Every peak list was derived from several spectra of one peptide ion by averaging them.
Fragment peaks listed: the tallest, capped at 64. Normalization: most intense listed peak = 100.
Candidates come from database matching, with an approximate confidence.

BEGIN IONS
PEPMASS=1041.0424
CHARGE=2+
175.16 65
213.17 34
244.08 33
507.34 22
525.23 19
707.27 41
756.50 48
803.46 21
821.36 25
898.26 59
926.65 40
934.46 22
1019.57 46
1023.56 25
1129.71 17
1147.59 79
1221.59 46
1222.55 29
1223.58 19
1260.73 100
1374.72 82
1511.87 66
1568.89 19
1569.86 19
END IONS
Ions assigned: 175.16 is y1, 803.46 is y7, 1019.57 is y9, 1147.59 is y10, 1260.73 is y11, 1374.72 is y12, 1511.87 is y13, 756.50 is y13++, 898.26 is y16++, 926.65 is y17++, 707.27 is b8, 821.36 is b9, 934.46 is b10, 1129.71 is y10-H2O
Proposed peptide: AASGPDAHNLQESALLIFAR - 90%
Matched intensity: 73%
Stretches of unproven order: A1-S3, P5-A7, E12-S13, A14-A19

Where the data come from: organism=Zea mays. Note that fragmentation was by HCD. Fragment masses are of low resolution, good to about 0.5 m/z.